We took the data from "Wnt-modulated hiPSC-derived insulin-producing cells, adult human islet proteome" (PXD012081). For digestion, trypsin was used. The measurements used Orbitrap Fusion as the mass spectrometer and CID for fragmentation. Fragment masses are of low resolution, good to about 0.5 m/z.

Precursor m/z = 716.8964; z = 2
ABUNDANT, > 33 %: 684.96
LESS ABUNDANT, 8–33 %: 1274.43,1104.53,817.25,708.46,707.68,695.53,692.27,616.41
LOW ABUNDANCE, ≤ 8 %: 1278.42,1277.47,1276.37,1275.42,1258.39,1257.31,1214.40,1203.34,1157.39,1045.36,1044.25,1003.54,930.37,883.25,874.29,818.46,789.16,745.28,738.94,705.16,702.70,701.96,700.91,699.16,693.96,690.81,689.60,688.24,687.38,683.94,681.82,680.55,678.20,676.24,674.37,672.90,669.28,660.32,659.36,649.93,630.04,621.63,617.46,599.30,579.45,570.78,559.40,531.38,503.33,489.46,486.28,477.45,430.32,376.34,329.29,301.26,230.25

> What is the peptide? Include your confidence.
(tmt)-VTEEEINLTR
How sure: 99%
Runners-up: nothing close

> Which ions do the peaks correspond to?
301.26 -> a(1), 329.29 -> b(1), 430.32 -> b(2), 559.40 -> b(3), 616.41 -> y(5), 617.46 -> y(5) isotope, 688.24 -> b(4), 707.68 -> prec-H2O^2, 745.28 -> y(6), 817.25 -> b(5), 874.29 -> y(7), 930.37 -> b(6), 1003.54 -> y(8), 1044.25 -> b(7), 1045.36 -> b(7) isotope, 1104.53 -> y(9), 1157.39 -> b(8), 1258.39 -> b(9)

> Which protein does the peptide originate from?
Synaptojanin-2-binding protein (SYNJ2BP, P57105), residues 9 to 18.

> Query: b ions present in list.
b1, b2, b3, b4, b5, b6, b7, b8 and b9.

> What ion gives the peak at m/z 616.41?
The m/z 616.41 peak is y(5), meaning the last 5 residues (INLTR), charge 1+.